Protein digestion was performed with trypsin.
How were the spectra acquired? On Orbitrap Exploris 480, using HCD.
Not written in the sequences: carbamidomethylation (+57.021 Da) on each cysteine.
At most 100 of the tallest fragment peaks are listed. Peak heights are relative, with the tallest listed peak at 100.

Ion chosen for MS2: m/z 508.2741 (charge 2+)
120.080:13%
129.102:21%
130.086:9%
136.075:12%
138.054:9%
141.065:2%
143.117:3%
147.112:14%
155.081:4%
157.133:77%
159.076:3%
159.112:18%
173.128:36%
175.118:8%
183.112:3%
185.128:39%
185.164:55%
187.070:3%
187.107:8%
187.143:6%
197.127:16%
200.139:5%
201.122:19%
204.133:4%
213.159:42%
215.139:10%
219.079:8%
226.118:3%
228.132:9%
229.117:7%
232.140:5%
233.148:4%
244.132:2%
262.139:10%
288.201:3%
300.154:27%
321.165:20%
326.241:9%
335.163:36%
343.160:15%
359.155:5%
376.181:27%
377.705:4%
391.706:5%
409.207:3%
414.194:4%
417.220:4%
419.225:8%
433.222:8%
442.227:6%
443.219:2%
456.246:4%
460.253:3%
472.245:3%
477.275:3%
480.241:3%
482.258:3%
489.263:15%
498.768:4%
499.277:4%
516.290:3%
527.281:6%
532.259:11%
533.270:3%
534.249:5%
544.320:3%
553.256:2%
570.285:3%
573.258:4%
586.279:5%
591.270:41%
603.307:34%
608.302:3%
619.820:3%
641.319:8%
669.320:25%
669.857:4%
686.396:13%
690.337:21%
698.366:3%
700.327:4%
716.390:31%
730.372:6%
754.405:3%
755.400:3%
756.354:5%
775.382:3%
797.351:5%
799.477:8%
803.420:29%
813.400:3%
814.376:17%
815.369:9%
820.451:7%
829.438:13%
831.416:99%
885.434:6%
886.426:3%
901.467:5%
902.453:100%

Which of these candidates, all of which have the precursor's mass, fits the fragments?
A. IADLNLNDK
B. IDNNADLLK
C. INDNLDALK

The peptide is IADLNLNDK (A). b and y ions that find a matching peak: 12 for A, 5 for B and 6 for C.

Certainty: 99%
Fragment ions:
- y1-H2O, 129.10
- y1-NH3, 130.09
- y1, 147.11
- a2, 157.13
- int(AD-CO), 159.08
- b2, 185.13
- int(AD), 187.07
- int(LN-CO), 200.14
- int(DL-CO), 201.12
- int(LN), 228.13
- int(DL), 229.12
- y2, 262.14
- b3, 300.15
- int(DLN), 343.16
- y3-NH3, 359.16
- y3, 376.18
- int(ADLN), 414.19
- y8-NH3²⁺, 443.22
- int(DLNL), 456.25
- y4, 489.26
- b5, 527.28
- y5-NH3, 586.28
- y5, 603.31
- y6, 716.39
- b7, 754.41
- y7-H2O, 813.40
- y7, 831.42
- y8-NH3, 885.43
- y8, 902.45